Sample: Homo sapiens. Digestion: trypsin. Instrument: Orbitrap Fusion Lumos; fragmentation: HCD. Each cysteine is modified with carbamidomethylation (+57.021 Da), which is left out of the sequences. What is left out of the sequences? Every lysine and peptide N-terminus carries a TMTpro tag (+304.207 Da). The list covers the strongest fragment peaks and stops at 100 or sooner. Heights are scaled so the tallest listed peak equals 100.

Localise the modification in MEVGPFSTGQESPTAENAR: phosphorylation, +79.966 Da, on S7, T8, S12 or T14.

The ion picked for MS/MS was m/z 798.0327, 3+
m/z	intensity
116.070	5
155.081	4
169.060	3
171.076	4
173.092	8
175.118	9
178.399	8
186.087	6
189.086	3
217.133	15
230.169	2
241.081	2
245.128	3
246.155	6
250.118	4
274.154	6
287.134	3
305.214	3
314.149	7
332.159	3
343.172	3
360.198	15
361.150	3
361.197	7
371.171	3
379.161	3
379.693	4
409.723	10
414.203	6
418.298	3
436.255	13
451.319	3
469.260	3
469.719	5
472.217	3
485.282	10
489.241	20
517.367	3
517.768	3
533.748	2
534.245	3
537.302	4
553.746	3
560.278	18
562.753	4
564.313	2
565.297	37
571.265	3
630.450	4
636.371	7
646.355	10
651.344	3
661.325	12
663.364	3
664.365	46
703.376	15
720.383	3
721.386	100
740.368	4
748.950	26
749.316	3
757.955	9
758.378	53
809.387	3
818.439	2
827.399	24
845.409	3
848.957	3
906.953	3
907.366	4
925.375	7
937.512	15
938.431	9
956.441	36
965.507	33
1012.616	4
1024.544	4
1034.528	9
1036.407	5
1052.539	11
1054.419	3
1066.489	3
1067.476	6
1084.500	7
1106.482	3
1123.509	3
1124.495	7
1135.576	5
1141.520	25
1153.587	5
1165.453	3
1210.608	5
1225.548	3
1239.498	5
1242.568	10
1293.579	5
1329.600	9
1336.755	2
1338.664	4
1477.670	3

The modification is assigned to S12: MEVGPFSTGQES[Phospho]PTAENAR. For y7^2+ at 379.693, y6 at 661.325 and y7 at 758.378, S12 gives a match and placement on T14 gives none. Localization to S12 is in line with y8 at 925.375, b9 at 1210.608 and y11 at 1239.498; localization to T8 is not. Fits S12, not S7: y8 at 925.375, b7 at 1052.539 and b9 at 1210.608.

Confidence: 0.99
Marked peaks: 175.118 is y1, 246.155 is y2, 360.198 is y3, 489.241 is y4, 560.278 is y5, 661.325 is y6, 758.378 is y7, 379.693 is y7^2+, 925.375 is y8, 1054.419 is y9, 1239.498 is y11, 436.255 is b1, 565.297 is b2, 664.365 is b3, 721.386 is b4, 818.439 is b5, 965.507 is b6, 1052.539 is b7, 1153.587 is b8, 1210.608 is b9, 1338.664 is b10, 343.172 is y3-NH3, 472.217 is y4-NH3, 740.368 is y7-H2O, 827.399 is y8-H3PO4, 907.366 is y8-H2O, 414.203 is y8-H3PO4^2+, 956.441 is y9-H3PO4, 1036.407 is y9-H2O, 1084.500 is y10-H3PO4, 1165.453 is y10-NH3, 1141.520 is y11-H3PO4, 571.265 is y11-H3PO4^2+, 1242.568 is y12-H3PO4, 1329.600 is y13-H3PO4, 646.355 is b3-H2O, 703.376 is b4-H2O, 1034.528 is b7-H2O, 1135.576 is b8-H2O, 537.302 is a2, 636.371 is a3, 937.512 is a6, 1024.544 is a7, 155.081 is int GP, 171.076 is int ST-H2O, 173.092 is int TA, 186.087 is int GQ, 189.086 is int ST, 217.133 is int PF-CO, 245.128 is int PF, 287.134 is int TGQ, 314.149 is int PFS-H2O, 332.159 is int PFS, 305.214 is tag ion